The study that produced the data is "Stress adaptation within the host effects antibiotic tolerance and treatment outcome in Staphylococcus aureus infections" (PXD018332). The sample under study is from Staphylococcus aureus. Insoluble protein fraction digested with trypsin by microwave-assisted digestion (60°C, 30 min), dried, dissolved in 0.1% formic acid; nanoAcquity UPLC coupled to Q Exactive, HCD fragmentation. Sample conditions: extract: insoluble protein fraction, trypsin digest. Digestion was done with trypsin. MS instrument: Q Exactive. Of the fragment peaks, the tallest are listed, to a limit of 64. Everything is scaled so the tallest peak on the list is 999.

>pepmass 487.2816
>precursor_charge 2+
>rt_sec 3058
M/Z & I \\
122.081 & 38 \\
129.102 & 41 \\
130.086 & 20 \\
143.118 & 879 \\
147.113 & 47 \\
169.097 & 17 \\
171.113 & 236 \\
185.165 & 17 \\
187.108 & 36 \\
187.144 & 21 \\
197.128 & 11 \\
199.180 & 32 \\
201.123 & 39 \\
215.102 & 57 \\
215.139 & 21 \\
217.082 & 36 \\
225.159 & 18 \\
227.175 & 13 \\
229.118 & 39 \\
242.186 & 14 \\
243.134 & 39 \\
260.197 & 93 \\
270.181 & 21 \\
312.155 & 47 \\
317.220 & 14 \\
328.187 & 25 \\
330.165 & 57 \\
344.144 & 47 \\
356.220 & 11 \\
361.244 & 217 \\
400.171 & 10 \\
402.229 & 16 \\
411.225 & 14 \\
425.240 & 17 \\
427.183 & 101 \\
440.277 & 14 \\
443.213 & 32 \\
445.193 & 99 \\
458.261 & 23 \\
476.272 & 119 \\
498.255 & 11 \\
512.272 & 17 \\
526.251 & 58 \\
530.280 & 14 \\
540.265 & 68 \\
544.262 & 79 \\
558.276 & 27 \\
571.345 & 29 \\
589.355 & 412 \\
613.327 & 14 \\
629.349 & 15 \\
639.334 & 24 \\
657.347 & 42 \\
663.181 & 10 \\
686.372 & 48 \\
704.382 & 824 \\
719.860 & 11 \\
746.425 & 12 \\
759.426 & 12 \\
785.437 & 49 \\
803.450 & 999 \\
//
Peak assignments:
147.11 → y1 +K
260.20 → y2 +L
361.24 → y3 +T
476.27 → y4 +D
589.36 → y5 +L
704.38 → y6 +D
803.45 → y7 +V
402.23 → y7(2+)
171.11 → b2 +GI
270.18 → b3 +V
129.10 → y1-H2O
130.09 → y1-NH3
458.26 → y4-H2O
571.35 → y5-H2O
686.37 → y6-H2O
785.44 → y7-H2O
143.12 → a2
242.19 → a3
187.11 → internal VD-CO
187.14 → internal TL-CO
197.13 → internal TL-H2O
201.12 → internal DL-CO
215.10 → internal VD
215.14 → internal TL
217.08 → internal DT
229.12 → internal DL
312.16 → internal LDT-H2O
328.19 → internal IVD
330.17 → internal LDT
344.14 → internal DLD
443.21 → internal VDLD
445.19 → internal DLDT
Match: GIVDLDTLK (0.99)
Mods: none; Intensity explained: 86%; Bond coverage: 7 of 8; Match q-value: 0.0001; Protein: TelA-like protein SAV1406 (SAV1406, P60107)